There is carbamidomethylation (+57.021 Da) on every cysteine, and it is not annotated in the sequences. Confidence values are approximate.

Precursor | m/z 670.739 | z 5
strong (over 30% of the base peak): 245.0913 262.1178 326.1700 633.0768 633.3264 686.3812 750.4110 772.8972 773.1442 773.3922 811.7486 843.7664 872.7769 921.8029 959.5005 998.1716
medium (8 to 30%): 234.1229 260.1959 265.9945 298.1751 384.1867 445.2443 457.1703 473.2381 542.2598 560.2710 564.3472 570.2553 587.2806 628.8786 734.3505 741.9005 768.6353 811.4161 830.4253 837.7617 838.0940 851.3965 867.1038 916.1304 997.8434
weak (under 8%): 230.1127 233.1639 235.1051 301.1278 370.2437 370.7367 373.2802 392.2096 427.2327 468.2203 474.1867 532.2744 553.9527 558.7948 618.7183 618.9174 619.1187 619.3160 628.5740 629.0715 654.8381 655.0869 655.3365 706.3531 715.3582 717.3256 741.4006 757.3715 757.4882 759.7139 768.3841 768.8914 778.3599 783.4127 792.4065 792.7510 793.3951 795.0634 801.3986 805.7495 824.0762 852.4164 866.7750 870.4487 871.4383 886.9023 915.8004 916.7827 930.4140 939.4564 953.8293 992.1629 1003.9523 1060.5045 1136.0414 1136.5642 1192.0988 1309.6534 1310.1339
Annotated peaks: 234.1229 a2 | 235.1051 internal FS | 245.0913 b2-17 | 260.1959 y2 | 262.1178 b2 | 326.1700 internal PDI | 370.2437 internal KQL | 370.7367 y6-17^2 | 373.2802 y3 | 445.2443 internal IFSP | 457.1703 b4-17 | 473.2381 internal PDIF | 553.9527 y13^3 | 560.2710 internal PDIFS | 564.3472 y9^2 | 570.2553 b5-17 | 587.2806 b5 | 686.3812 y11^2 | 706.3531 a6 | 717.3256 b6-17 | 734.3505 b6 | 741.4006 y12-18^2 | 741.9005 y12-17^2 | 750.4110 y12^2 | 757.4882 y6 | 792.4065 y19^3 | 793.3951 b14-18^2 | 811.4161 y20^3 | 811.7486 y20^3+i | 830.4253 y13^2 | 843.7664 y21^3 | 872.7769 y22^3 | 921.8029 y23^3 | 959.5005 y24^3 | 997.8434 y25^3 | 998.1716 y25^3+i
Assignment: FNPDIFSPGVRFPESCQDEVRDQKQLLK - very strong
PTMs: only the fixed ones
Formula: C148H229N41O46S
Theoretical neutral mass: 3348.6561 Da
Cleavages seen: 15 of 27
Measured neutral mass: 3348.659 Da
Residues whose order the peaks leave open: F1-N2, V10-S15, D18-E19, V20-D22, Q23-Q25, L27-K28

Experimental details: Species listed for the study: Homo sapiens and Mus musculus. Protease used: trypsin. Data acquired on Q Exactive.